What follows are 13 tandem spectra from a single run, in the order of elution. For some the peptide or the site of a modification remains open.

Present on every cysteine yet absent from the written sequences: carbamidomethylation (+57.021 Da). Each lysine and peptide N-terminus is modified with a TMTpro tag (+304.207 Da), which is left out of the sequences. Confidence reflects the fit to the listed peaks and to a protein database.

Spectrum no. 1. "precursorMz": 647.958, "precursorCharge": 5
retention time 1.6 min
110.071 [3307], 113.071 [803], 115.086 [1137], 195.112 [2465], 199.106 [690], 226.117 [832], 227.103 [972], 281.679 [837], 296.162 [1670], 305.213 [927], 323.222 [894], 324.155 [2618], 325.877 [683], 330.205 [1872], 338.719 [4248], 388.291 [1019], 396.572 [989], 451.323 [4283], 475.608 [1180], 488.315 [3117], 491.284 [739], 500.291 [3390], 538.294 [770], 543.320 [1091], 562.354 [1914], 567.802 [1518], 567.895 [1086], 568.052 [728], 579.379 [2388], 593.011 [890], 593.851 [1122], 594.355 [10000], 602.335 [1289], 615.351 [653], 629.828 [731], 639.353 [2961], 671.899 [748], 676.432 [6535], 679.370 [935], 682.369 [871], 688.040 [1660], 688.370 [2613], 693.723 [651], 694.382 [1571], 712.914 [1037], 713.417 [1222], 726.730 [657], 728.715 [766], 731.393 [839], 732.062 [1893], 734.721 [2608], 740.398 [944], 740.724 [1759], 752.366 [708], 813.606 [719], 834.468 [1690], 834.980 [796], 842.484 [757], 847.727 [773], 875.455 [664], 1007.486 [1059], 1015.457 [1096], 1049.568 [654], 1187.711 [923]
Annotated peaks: y1 +K at 451.32, y2 +Q at 579.38, y3 +P at 676.43, y3^2 at 338.72, y6^2 +PPE at 500.29, b2 +TH at 543.32, b3^2 +K at 488.32, b3^3 at 325.88, b5 +PD at 1187.71, b5^2 at 594.36, b5^3 at 396.57, b10^2 at 834.47, b11^3 +H at 602.34, y2-NH3 at 562.35, y2-NH3^2 at 281.68, y3-NH3^2 at 330.21, y6-H2O^2 at 491.28, b8-H2O^2 at 712.91, int. PP at 195.11, int. TP at 199.11, int. PQ at 226.12, int. PE at 227.10, int. PPE at 324.16, imm(H) at 110.07, cleaved tag at 305.21, b8-H2O^2 13C at 713.42
Putative peptide: THKPDPGTPQHTSSR[Deamidated]PPEPQK - moderate or THKPDPGTPQ[Deamidated]HTSSRPPEPQK - very low
The site of the modification is ambiguous.
Precursor neutral mass: 3234.754 Da

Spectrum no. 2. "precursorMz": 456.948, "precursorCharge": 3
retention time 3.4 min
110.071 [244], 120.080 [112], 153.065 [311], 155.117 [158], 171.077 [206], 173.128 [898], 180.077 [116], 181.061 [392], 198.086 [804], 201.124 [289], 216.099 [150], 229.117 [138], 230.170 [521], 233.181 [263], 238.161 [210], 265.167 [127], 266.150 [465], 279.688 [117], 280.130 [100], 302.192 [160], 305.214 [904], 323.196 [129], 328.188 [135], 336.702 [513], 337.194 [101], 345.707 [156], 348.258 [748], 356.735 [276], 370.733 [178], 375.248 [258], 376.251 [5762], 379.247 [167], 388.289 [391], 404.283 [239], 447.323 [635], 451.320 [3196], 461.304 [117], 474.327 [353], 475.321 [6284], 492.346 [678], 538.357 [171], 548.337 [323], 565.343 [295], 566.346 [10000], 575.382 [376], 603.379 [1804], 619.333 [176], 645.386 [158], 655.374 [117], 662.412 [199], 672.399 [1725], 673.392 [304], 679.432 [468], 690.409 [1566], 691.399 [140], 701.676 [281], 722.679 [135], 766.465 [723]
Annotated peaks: y1 +K at 451.32, y2 +D at 566.35, y3 +L at 679.43, y4 +S at 766.47, b1 +A at 376.25, b2 +V at 475.32, b3 +Q at 603.38, b4 +S at 690.41, y2-H2O at 548.34, b4-H2O at 672.40, a1 at 348.26, a2 at 447.32, a3 at 575.38, a4 at 662.41, int. SL-CO at 173.13, int. QS-H2O at 198.09, int. SL at 201.12, int. QS at 216.10, int. LD at 229.12, cleaved tag at 305.21
Putative peptide: AVQSLDK - very high
PTMs: only the fixed ones
Precursor neutral mass: 1367.822 Da
Stretches of unproven order: none

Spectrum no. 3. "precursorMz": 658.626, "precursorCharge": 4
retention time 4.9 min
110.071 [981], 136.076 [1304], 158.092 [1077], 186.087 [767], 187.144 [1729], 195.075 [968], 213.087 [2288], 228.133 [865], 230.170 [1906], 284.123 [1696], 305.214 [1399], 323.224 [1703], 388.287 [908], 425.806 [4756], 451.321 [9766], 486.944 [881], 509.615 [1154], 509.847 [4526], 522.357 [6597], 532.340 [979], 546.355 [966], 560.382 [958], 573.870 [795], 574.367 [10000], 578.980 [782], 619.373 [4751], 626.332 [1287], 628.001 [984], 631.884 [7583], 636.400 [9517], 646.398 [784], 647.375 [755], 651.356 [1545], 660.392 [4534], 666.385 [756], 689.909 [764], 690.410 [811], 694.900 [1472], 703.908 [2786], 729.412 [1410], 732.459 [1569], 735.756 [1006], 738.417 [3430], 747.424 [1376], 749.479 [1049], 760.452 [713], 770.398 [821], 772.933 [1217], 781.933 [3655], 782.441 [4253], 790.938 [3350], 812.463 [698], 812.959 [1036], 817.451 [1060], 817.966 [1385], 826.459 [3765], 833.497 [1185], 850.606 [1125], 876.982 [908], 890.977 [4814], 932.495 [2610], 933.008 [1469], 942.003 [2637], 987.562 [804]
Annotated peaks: y1 +K at 451.32, y2 +A at 522.36, y3 +N at 636.40, y4 +L at 749.48, b2 +KL at 850.61, b2^2 at 425.81, b4^2 +PA at 509.85, b5^2 +E at 574.37, b6^2 +N[Deamidated] at 631.88, b7^2 +G at 660.39, b8^2 +S at 703.91, b9^2 +S at 747.42, b10^2 +S at 790.94, b11^2 +A at 826.46, b12^2 +E at 890.98, y3-NH3 at 619.37, y4-NH3 at 732.46, y5-NH3 at 833.50, b8-H2O^2 at 694.90, b9-H2O^2 at 738.42, b10-H2O^2 at 781.93, b11-H2O^2 at 817.45, b13-H2O^2 at 932.50, int. NA-CO at 158.09, int. NA at 186.09, int. LN at 228.13, cleaved tag at 305.21, b10-H2O^2 13C at 782.44
Putative peptide: KLPAEN[Deamidated]GSSSAETLNAK at M+1 - moderate
Precursor neutral mass: 2630.475 Da (M+1 peak)

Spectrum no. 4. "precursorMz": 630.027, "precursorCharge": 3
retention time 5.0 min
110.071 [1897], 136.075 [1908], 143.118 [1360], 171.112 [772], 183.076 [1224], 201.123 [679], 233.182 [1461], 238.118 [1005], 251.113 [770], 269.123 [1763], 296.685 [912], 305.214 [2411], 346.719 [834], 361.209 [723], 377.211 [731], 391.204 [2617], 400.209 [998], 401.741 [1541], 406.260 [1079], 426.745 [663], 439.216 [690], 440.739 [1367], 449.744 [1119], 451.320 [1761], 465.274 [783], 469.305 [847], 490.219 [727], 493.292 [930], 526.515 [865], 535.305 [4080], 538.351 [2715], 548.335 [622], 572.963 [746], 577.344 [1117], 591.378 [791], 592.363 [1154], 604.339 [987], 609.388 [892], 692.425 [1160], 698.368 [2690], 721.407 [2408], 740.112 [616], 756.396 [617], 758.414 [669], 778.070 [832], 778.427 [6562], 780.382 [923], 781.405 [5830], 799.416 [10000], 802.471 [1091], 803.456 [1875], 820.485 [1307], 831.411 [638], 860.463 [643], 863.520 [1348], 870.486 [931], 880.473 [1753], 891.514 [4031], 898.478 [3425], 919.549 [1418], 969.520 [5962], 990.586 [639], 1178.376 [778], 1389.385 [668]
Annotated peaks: y1 +K at 451.32, y2 +S at 538.35, y3 +A at 609.39, y4 +T[Dehydrated] at 692.43, y4^2 at 346.72, y5 +Q at 820.49, y6 +V at 919.55, y7 +A at 990.59, b1 +T at 406.26, b2 +E at 535.31, b3 +Y at 698.37, b4 +T at 799.42, b5 +V at 898.48, b6 +A at 969.52, y3-H2O at 591.38, y3-NH3 at 592.36, y3-NH3^2 at 296.69, y5-H2O at 802.47, y5-NH3 at 803.46, y5-H2O^2 at 401.74, b4-H2O at 781.41, b5-H2O at 880.47, a5 at 870.49, int. VA-CO at 143.12, int. VA at 171.11, int. TV at 201.12, imm(Y) at 136.08, cleaved tag at 305.21
Putative peptide: TEYTVAVQT[Dehydrated]ASK - high
PTMs: dehydration on T9
Precursor neutral mass: 1887.059 Da
Stretches of unproven order: none

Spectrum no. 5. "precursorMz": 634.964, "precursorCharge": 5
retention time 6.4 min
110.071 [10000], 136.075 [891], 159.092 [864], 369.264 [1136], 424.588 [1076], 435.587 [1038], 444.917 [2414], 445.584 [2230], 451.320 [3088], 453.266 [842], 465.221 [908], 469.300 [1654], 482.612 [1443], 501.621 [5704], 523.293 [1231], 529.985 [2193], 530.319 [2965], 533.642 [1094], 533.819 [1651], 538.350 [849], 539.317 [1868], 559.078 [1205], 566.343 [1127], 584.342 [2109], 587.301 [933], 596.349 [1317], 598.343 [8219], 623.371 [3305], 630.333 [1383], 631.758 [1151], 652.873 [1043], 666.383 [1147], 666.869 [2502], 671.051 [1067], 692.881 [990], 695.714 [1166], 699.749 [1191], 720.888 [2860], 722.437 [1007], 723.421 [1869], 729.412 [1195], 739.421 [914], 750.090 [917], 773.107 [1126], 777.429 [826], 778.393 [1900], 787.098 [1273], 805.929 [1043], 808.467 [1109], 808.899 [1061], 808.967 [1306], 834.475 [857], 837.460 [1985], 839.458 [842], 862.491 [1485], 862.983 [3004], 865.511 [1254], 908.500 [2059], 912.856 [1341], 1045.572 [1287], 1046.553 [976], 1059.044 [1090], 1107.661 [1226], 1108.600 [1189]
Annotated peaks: y1 +K at 451.32, y2 +D at 566.34, y3 +G at 623.37, y4 +V at 722.44, y5 +D at 837.46, y6 +A at 908.50, y7 +H at 1045.57, y7^2 at 523.29, y11^2 at 720.89, y12^2 +L at 777.43, y14^2 +GI at 862.49, b1^2 +K at 369.26, b3^2 +AE at 469.30, b4^2 +E at 533.82, b5^2 +E at 598.34, b6^2 +H at 666.87, b6^3 at 444.92, b7^2 +L at 723.42, b7^3 at 482.61, b8^3 +G at 501.62, b9^2 +I at 808.47, b9^3 at 539.32, b13^3 at 671.05, imm(H) at 110.07, b9^2 13C at 808.97
Putative peptide: KAEEEHLGILGPQLHADVGDK at M+2 - very high
PTMs: only the fixed ones
Precursor neutral mass: 3169.784 Da (M+2 peak)
Stretches of unproven order: A2-E3, G11-Q13

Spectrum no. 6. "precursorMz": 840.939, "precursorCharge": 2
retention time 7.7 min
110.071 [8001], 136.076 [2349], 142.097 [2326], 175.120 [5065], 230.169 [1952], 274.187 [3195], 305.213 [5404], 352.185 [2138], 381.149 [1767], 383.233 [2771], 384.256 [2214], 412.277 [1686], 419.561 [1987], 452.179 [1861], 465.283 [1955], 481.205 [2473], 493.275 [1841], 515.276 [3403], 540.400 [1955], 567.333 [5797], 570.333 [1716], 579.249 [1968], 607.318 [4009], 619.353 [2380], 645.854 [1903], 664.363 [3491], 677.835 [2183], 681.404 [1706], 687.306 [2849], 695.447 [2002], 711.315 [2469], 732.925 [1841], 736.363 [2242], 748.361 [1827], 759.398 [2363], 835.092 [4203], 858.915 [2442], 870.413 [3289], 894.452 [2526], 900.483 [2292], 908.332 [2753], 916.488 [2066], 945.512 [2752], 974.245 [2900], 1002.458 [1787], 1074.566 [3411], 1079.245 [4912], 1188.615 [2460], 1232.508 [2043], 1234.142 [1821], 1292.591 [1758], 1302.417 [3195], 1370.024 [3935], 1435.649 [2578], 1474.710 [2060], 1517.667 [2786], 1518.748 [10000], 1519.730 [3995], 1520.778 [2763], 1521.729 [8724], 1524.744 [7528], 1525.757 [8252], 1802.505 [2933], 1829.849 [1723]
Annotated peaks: y1 +R at 175.12, y2 +V at 274.19, y6 at 736.36, y9 +PIQ at 1074.57, y10 +N at 1188.62, b2 +GM at 493.28, b3 +N at 607.32, b6 +PIQ at 945.51, a2 at 465.28, cleaved tag at 305.21
Putative peptide: GMNPIQTMTEVR - moderate
Precursor neutral mass: 1679.863 Da

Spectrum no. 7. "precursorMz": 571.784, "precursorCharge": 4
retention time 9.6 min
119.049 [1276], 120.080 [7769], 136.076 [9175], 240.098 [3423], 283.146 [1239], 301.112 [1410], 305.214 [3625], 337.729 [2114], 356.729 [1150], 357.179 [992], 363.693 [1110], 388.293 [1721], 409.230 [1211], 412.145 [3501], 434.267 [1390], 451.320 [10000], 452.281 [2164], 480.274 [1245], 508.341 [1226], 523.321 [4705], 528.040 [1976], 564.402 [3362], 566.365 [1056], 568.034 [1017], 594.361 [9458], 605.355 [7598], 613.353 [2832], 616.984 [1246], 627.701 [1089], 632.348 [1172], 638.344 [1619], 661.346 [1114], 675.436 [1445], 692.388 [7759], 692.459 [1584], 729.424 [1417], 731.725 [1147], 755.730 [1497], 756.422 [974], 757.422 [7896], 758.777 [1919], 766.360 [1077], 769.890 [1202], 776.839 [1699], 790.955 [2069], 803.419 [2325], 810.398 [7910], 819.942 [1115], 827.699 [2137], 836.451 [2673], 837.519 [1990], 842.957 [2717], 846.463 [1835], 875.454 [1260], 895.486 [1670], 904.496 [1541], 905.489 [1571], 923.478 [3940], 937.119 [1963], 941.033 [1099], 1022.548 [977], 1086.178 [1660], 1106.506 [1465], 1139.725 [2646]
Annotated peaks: y1 +K at 451.32, y2 +G at 508.34, y3 +N[Ammonia-loss] at 605.36, y4 +S at 692.39, b1 +F at 452.28, b2 +A at 523.32, b3 +A at 594.36, b4 +Y at 757.42, b5 +F at 904.50, y5-H2O at 803.42, y8-H2O at 1106.51, a3 at 566.37, a4 at 729.42, int. QGD at 301.11, imm(F) at 120.08, imm(Y) at 136.08, cleaved tag at 305.21
Putative peptide: FAAYFQQGDMESN[Ammonia-loss]GK - moderate
Precursor neutral mass: 2283.107 Da

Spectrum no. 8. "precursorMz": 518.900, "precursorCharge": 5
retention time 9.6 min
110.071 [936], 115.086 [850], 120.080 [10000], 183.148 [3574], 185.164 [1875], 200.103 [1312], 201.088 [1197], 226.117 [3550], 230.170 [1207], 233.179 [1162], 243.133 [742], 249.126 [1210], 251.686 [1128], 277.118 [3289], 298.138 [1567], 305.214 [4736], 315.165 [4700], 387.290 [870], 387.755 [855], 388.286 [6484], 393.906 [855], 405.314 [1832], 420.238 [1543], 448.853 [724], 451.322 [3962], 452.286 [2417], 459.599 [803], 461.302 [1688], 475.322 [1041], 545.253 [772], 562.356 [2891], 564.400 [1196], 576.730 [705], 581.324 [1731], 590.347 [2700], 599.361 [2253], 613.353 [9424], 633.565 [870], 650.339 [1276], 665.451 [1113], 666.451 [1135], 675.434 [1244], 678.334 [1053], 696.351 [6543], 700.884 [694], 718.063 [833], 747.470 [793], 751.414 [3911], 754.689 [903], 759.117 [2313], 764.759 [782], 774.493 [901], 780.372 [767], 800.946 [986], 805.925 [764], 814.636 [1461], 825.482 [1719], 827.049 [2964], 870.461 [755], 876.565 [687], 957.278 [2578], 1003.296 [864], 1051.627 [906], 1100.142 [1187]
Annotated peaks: y3 +PQA at 315.17, y4 +K at 747.47, b1 +F at 452.29, b2 +E at 581.32, b3 +D at 696.35, b5^2 +PK at 613.35, b7^2 +FE at 751.41, b8^2 +V at 800.95, b11^3 +IEK at 759.12, y2-H2O at 200.10, y2-NH3 at 201.09, y3-NH3 at 298.14, b3-H2O at 678.33, int. IEK at 675.43, imm(F) at 120.08, cleaved tag at 305.21
Putative peptide: FEDPKFEVIEKPQA at M+1 - very high
PTMs: only the fixed ones
Precursor neutral mass: 2589.464 Da (M+1 peak)
Stretches of unproven order: P4-K5, F6-E7, I9-E10, P12-A14

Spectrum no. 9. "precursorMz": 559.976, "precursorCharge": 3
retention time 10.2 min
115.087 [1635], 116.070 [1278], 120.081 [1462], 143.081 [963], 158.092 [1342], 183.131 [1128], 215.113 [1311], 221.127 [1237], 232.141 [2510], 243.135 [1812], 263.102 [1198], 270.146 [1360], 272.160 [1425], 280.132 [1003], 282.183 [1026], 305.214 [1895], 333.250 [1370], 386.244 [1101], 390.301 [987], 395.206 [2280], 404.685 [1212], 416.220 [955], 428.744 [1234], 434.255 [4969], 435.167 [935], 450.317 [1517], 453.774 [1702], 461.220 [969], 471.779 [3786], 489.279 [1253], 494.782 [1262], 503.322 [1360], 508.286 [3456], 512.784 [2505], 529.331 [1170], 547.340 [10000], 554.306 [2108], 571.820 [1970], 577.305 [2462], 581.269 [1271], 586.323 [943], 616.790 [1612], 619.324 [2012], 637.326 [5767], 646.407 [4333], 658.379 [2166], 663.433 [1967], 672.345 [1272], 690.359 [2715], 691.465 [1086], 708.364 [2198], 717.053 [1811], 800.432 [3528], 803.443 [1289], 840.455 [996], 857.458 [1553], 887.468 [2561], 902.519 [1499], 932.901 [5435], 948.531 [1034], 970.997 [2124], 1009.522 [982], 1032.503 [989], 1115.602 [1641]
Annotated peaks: y2 +GR at 232.14, y3 +Y at 395.21, y4 +I at 508.29, y5 +E at 637.33, y6 +A at 708.36, y9 +NN[Ammonia-loss]L at 1032.50, b1 +E at 434.26, b2 +L at 547.34, b3 +V at 646.41, b5 +NN[Ammonia-loss] at 857.46, y1-NH3 at 158.09, y2-NH3 at 215.11, y5-H2O at 619.32, y6-H2O at 690.36, y7-H2O at 803.44, b2-H2O at 529.33, precursor-NH3^3 at 554.31, int. EI at 243.14, cleaved tag at 305.21
Putative peptide: ELVNN[Ammonia-loss]LAEIYGR - low or ELVN[Ammonia-loss]NLAEIYGR - very low
The site of the modification is ambiguous.
Precursor neutral mass: 1676.906 Da

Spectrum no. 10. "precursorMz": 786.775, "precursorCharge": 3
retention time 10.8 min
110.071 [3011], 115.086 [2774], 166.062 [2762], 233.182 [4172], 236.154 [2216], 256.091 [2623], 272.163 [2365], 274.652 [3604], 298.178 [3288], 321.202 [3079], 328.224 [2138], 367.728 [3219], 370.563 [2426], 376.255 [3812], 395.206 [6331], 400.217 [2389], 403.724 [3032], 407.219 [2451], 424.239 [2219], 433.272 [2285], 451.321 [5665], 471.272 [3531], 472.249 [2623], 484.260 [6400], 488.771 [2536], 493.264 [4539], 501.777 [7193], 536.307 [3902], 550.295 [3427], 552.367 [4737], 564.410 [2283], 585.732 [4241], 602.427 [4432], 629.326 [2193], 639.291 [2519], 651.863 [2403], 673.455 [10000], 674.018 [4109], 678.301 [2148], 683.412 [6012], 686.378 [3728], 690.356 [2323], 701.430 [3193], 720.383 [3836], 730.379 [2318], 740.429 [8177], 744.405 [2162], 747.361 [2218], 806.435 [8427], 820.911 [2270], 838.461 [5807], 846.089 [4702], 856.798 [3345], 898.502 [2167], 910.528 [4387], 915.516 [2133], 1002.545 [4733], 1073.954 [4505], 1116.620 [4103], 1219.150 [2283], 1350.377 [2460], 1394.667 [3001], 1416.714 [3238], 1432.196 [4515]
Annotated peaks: y1 +K at 451.32, y2 +T at 552.37, y3 +M at 683.41, y4 +G at 740.43, y6 +GI at 910.53, b1 +Q at 433.27, b4 +DR[Deamidated]T at 806.44, b4^2 at 403.72, b13^2 at 838.46, b4-NH3^2 at 395.21, b6-H2O at 1002.55, b6-H2O^2 at 501.78, b7-NH3 at 1116.62, b11-H2O^2 at 744.41, int. TGI at 272.16, int. LTI at 328.22
Putative peptide: QDR[Deamidated]TLTIVDTGIGMTK - low
Precursor neutral mass: 2357.303 Da

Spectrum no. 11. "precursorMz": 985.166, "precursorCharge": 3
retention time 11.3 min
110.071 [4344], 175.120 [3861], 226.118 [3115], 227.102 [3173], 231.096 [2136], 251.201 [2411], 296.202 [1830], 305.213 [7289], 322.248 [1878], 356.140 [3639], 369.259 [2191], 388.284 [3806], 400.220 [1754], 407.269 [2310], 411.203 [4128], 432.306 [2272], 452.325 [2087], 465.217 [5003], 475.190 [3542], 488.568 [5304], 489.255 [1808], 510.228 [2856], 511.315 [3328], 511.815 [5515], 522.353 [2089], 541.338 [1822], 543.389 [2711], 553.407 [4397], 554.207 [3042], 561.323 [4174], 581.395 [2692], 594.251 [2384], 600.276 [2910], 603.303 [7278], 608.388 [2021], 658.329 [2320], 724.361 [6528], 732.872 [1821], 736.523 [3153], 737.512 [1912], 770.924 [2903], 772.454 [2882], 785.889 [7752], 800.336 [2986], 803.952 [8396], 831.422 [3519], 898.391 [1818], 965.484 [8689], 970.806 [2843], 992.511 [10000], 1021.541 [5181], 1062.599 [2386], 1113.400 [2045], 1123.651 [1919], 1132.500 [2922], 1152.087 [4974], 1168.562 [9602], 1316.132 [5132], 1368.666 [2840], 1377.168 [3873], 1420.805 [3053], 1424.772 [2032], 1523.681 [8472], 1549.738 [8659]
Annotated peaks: y1 +R at 175.12, y4 +YGN[Deamidated] at 510.23, y6 +LT at 724.36, y10 at 1168.56, y13 +PEE at 1523.68, b1 +K at 737.51, b1^2 at 369.26, b4^2 +PGM at 511.82, y5-NH3 at 594.25, b12-H2O^2 at 992.51, cleaved tag at 305.21
Putative peptide: KPGMFFNPEESELDLTYGN[Deamidated]R - moderate
Precursor neutral mass: 2952.476 Da

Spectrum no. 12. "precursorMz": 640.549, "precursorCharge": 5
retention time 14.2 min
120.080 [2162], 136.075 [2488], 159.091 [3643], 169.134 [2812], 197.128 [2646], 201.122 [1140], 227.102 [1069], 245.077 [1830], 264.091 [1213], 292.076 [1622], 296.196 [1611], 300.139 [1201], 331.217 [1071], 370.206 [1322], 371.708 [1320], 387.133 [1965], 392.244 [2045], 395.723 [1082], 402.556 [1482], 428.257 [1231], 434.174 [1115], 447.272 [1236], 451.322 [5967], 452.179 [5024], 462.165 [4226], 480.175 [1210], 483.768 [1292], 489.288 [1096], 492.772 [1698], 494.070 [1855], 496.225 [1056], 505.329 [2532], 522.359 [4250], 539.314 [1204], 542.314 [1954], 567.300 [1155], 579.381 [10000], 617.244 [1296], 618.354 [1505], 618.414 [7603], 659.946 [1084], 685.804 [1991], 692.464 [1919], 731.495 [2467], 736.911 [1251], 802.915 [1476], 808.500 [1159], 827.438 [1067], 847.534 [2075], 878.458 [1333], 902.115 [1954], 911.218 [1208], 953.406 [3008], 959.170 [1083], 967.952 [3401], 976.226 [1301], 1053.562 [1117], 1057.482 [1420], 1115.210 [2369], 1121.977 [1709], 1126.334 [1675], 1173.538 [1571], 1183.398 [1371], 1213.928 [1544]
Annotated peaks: y1 +K at 451.32, y2 +A at 522.36, y3 +G at 579.38, y4 +L at 692.46, b1 +S at 392.24, b2 +I at 505.33, b3 +L at 618.41, b4 +I at 731.50, int. VPV at 296.20, int. PEC at 387.13, int. PECMV at 617.24
Putative peptide: SILIDESTQATEPECMVPVVLGAK at M+3 - high
PTMs: only the fixed ones
Precursor neutral mass: 3197.709 Da (M+3 peak)
Stretches of unproven order: D5-V20

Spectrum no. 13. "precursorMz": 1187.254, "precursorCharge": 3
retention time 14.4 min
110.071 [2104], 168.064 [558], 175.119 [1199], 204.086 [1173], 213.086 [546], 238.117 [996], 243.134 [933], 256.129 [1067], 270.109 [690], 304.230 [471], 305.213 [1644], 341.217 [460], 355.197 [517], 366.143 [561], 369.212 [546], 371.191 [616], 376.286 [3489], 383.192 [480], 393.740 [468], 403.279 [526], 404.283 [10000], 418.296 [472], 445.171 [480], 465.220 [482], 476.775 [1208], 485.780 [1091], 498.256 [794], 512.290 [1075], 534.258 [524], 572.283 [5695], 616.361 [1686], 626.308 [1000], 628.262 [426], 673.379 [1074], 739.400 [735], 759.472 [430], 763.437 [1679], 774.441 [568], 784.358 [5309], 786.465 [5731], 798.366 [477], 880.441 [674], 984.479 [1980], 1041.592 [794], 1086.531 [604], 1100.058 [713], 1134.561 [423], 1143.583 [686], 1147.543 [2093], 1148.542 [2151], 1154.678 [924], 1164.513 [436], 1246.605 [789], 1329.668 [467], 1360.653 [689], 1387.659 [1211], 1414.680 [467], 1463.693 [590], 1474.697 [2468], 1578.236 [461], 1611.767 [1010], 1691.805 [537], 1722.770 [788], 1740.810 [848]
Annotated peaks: y1 +R at 175.12, y4 +SYF at 572.28, y6 +PD at 784.36, y8 +TV at 984.48, y9 +Y at 1147.54, y10 +V at 1246.61, y11 +N at 1360.65, y12 +N at 1474.70, y13 +H at 1611.77, y14 +E at 1740.81, y27^2 at 1578.24, b1 +V at 404.28, b3 +PD at 616.36, b4 +G at 673.38, b5 +L at 786.47, b8 +PSA at 1041.59, b9 +L at 1154.68, b17^2 at 1100.06, y14-H2O at 1722.77, y25-NH3^2 at 1463.69, b21-H2O^2 at 1329.67, a1 at 376.29, int. PD at 213.09, int. PSA-H2O at 238.12, int. LE at 243.13, int. PSA at 256.13, int. PDG at 270.11, int. GLPS at 355.20, int. LPSA at 369.21, int. LEQ at 371.19, int. PDGL at 383.19, int. HNNV at 465.22, int. PSALE at 498.26, int. EQLY at 534.26, imm(H) at 110.07, cleaved tag at 305.21, y9 13C at 1148.54
Putative peptide: VPDGLPSALEQLYMEHNNVYTVPDSYFR at M+1 - very high
PTMs: only the fixed ones
Precursor neutral mass: 3558.740 Da (M+1 peak)
Stretches of unproven order: P2-D3, P6-A8, E10-M14, T21-V22, P23-D24, S25-F27

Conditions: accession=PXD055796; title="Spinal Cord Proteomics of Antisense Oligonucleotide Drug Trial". Sampled organism(s): Homo sapiens. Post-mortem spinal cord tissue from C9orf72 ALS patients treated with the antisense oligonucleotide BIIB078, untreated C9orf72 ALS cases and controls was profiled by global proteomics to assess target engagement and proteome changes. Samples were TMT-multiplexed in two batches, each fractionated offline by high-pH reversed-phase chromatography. The sample: run type: fraction series; material: spinal cord tissue; extract: high-pH reversed-phase peptide fraction; fraction: 87. Digested with trypsin. Instrument: Orbitrap Astral; fragmentation: HCD.